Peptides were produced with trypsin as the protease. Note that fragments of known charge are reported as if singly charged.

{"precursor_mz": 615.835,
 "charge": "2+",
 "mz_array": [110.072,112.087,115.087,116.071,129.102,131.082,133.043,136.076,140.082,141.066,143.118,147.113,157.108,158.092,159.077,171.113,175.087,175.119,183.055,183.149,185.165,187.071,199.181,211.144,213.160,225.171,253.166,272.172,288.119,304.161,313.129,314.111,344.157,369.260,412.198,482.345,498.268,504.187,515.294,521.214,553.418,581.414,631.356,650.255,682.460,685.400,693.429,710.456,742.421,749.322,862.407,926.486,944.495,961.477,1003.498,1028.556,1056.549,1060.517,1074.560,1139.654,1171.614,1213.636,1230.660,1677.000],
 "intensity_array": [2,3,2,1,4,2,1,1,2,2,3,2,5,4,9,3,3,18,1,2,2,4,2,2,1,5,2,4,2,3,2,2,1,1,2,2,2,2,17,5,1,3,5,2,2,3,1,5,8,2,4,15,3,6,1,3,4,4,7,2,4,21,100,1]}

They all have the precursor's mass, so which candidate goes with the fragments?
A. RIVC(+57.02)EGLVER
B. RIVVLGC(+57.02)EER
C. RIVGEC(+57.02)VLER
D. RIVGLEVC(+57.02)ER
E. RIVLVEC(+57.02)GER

E
Count the b and y ions that match: 7 for A, 9 for B, 7 for C, 7 for D and 13 for E.

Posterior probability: 99%
Ion assignments:
* 1230.660 = precursor
* 175.119 = y1
* 1074.560 = y9
* 961.477 = y8
* 710.456 = b6
* 157.108 = y1-H2O
* 521.214 = y4
* 1056.549 = b9
* 158.092 = y1-NH3
* 862.407 = y7
* 581.414 = b5
* 304.161 = y2
* 112.087 = immonium R-NH3
* 1028.556 = a9
* 749.322 = y6
* 482.345 = b4
* 253.166 = b2-NH3
* 504.187 = y4-NH3
* 682.460 = a6
* 650.255 = y5
* 344.157 = y3-NH3
* 693.429 = b6-NH3
* 553.418 = a5
* 133.043 = immonium C(cam)
* 369.260 = b3